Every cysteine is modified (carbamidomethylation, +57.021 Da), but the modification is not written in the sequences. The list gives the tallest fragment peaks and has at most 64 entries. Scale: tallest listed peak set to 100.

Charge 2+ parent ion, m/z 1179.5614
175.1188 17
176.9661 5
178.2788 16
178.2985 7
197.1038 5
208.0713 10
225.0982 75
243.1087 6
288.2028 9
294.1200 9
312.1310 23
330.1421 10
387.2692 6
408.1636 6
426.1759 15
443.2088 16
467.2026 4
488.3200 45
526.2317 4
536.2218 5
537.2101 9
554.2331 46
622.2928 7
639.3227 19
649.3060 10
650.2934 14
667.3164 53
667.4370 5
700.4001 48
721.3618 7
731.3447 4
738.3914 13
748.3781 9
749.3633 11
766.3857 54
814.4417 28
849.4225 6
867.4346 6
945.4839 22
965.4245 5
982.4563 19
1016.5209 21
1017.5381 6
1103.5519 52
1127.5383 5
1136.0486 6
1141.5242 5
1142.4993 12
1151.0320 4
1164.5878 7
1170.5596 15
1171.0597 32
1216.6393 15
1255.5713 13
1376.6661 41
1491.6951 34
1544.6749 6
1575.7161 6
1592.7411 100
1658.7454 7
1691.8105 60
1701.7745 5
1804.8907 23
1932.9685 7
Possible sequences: {"SHSNQLVTDCISAMNPDTVLR": "99%"}
Calculated monoisotopic mass: 2357.1104 Da
Precursor error: -0.9 ppm
Intensity explained: 90%
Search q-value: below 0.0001
Protein match: 3'(2'),5'-bisphosphate nucleotidase 1 (Bpnt1, Q9Z0S1)
Position in protein: 197-217
Measured neutral mass: 2357.108 Da
Order taken from the database: P16-D17
Matched peaks: 175.1188 y1, 197.1038 a2, 225.0982 b2, 243.1087 int(NQ), 288.2028 y2, 294.1200 b3-18, 312.1310 b3, 330.1421 int(SNQ), 387.2692 y3, 408.1636 b4-18, 426.1759 b4, 467.2026 int(HSNQ), 488.3200 y4, 536.2218 b5-18, 537.2101 b5-17, 554.2331 b5, 639.3227 a6, 649.3060 b6-18, 650.2934 b6-17, 667.3164 b6, 700.4001 y6, 738.3914 a7, 748.3781 b7-18, 749.3633 b7-17, 766.3857 b7, 814.4417 y7, 849.4225 b8-18, 867.4346 b8, 945.4839 y8, 965.4245 b9-17, 982.4563 b9, 1016.5209 y9, 1103.5519 y10, 1127.5383 y20-17^2, 1136.0486 y20^2, 1142.4993 b10, 1170.5596 precursor-18^2, 1171.0597 precursor-17^2, 1216.6393 y11, 1255.5713 b11, 1376.6661 y12, 1491.6951 y13, 1544.6749 b14, 1575.7161 y14-17, 1592.7411 y14, 1691.8105 y15, 1804.8907 y16, 1932.9685 y17

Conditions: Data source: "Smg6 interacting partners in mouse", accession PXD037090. Organism: Mus musculus. The sample: material: chromatoid body from testis; genotype: control (Smg6 floxed, Ngn3-Cre negative); extract: DDX4 immunoprecipitation (chromatoid body isolation). Digestion of the proteins employed trypsin. How were the spectra acquired? On LTQ Orbitrap Elite, using HCD.